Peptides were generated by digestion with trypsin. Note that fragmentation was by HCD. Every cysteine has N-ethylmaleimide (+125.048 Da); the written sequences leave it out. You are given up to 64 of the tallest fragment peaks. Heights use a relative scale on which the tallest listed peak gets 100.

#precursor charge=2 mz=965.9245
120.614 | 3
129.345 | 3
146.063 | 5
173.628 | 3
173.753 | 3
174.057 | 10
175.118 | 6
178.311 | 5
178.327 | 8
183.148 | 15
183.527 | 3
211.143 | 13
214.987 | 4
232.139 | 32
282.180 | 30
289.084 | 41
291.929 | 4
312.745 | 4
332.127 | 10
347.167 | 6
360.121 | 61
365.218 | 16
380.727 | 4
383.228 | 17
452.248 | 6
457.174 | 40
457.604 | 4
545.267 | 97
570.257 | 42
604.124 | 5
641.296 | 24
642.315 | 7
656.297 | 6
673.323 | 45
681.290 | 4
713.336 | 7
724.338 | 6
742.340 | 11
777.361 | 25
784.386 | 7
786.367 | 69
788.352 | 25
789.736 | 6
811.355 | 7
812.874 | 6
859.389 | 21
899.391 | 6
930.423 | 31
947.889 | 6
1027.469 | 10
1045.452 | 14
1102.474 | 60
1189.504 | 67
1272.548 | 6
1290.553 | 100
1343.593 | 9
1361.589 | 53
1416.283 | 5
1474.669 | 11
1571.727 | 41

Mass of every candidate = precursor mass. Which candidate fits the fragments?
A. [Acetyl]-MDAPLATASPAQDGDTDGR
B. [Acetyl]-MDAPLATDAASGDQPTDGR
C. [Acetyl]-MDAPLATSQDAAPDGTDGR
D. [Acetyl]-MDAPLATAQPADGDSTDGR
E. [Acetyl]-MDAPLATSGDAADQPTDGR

E; [Acetyl]-MDAPLATSGDAADQPTDGR.

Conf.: near certain
Assignments:
a_1 146.06
b_1 174.06
y_1 175.12
internal-PL-28 183.15
internal-PL 211.14
y_2 232.14
internal-APL 282.18
b_2 289.08
a_3 332.13
y_3 347.17
b_3 360.12
internal-PLAT 383.23
b_4 457.17
y_5 545.27
b_5 570.26
b_6 641.30
y_6-17 656.30
y_6 673.32
y_14^2 681.29
b_7-18 724.34
b_7 742.34
y_16-18^2 777.36
y_16^2 786.37
y_7 788.35
b_8-18 811.36
y_17-18^2 812.87
y_8 859.39
y_9 930.42
y_10 1045.45
y_11 1102.47
y_12 1189.50
y_13-18 1272.55
y_13 1290.55
y_14 1361.59
y_15 1474.67
y_16 1571.73